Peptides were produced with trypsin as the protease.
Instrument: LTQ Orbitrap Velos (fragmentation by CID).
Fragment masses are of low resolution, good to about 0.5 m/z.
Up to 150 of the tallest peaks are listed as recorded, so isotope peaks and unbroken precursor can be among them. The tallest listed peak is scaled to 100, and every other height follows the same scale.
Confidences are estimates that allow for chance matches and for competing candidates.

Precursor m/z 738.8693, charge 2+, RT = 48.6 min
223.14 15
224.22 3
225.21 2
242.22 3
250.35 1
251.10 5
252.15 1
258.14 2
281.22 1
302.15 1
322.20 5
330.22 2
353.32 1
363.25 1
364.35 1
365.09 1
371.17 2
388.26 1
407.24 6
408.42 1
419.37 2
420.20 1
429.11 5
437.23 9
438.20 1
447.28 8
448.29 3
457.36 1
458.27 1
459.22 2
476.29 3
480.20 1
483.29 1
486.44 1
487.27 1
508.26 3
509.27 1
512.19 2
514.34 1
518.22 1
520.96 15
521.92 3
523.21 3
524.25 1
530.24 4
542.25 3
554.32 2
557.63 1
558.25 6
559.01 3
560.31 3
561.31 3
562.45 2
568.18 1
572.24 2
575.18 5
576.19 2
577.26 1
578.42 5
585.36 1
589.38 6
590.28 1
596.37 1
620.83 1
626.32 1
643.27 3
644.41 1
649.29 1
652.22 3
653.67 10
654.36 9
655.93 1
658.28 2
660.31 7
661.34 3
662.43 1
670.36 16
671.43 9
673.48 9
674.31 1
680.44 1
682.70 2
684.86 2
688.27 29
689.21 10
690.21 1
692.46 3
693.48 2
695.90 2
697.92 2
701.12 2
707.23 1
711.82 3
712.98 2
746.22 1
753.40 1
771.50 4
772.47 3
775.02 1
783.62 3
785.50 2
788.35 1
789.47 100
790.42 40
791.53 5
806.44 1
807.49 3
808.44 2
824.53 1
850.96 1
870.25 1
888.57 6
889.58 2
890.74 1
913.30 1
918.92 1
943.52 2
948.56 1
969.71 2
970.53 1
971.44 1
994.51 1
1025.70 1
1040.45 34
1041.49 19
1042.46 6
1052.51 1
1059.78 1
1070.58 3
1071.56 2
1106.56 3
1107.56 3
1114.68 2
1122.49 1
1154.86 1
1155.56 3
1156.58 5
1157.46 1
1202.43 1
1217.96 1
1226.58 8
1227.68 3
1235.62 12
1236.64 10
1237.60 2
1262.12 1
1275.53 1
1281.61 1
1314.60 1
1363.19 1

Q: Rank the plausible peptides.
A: IQEW[Dioxidation]VPPSTPYK
Estimated probability: 0.90
Not ruled out: -

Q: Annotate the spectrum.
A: {"407.24": "y3", "508.26": "y4", "692.46": "y6", "789.47": "y7", "888.57": "y8", "1106.56": "y9", "1235.62": "y10", "242.22": "b2", "371.17": "b3", "589.38": "b4", "688.27": "b5", "1070.58": "b9", "771.50": "y7-H2O", "673.48": "y11-H2O(2+)", "670.36": "b5-H2O", "660.31": "a5", "408.42": "y3 isotope", "509.27": "y4 isotope", "590.28": "b4 isotope", "689.21": "b5 isotope", "790.42": "y7 isotope", "889.58": "y8 isotope", "1071.56": "b9 isotope", "1236.64": "y10 isotope"}

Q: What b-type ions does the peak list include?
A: b2, b3, b4, b5 and b9.